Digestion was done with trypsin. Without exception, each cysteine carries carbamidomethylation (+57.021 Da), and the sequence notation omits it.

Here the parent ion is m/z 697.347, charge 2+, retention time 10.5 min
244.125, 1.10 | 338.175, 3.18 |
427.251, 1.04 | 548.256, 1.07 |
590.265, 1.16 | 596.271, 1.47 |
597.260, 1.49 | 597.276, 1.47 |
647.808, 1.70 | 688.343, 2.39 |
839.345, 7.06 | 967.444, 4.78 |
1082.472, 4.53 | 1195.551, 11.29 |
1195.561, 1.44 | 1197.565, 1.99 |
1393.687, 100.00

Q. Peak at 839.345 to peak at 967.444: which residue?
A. The residue matching the gap of 128.099 is lysine (K), residue mass 128.095.

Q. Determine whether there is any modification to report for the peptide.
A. Modifications to report: none.

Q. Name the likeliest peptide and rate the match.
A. VVIDKNEEEYR - confident

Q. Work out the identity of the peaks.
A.
427.251 → b4
596.271 → y4
647.808 → y10^2
688.343 → precursor-H2O^2
839.345 → y6
967.444 → y7
1082.472 → y8
1195.561 → y9
1393.687 → precursor

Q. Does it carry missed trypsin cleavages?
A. Missed sites: 1, after K5.

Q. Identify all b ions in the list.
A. b4.

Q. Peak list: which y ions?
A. y4, y6, y7, y8, y9 and y10.